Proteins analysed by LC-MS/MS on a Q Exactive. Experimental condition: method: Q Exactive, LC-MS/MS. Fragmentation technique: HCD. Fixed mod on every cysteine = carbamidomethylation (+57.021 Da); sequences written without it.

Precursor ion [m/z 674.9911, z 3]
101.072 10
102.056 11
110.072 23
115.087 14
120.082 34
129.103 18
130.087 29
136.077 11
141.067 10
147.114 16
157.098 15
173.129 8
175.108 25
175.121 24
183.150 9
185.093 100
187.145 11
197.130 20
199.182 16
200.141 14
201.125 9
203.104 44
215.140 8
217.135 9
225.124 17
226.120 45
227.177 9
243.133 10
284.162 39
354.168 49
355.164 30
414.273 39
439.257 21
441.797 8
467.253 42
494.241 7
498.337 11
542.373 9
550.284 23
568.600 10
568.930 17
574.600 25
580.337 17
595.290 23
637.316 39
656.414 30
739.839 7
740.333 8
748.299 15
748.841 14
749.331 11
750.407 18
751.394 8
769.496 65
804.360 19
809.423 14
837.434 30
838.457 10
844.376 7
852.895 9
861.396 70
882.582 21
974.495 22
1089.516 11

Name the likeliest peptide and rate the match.
TTVPQEFMDHSISPFMR [99%]

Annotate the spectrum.
- Q immonium, 101.072
- E immonium, 102.056
- H immonium, 110.072
- F immonium, 120.082
- internal TV-CO, 173.129
- a2, 175.108
- y1, 175.121
- b2-H2O, 185.093
- internal VP, 197.130
- internal TV, 201.125
- b2, 203.104
- internal PQ, 226.120
- b3-H2O, 284.162
- internal PQE, 355.164
- y4, 550.284
- y14^3, 574.600
- y5, 637.316
- y12-H2O^2, 739.839
- y12-NH3^2, 740.333
- internal PQEFMD, 748.299
- y12^2, 748.841
- y6, 750.407
- y13-NH3^2, 804.360
- y7, 837.434
- y14^2, 861.396
- y8, 974.495
- y9, 1089.516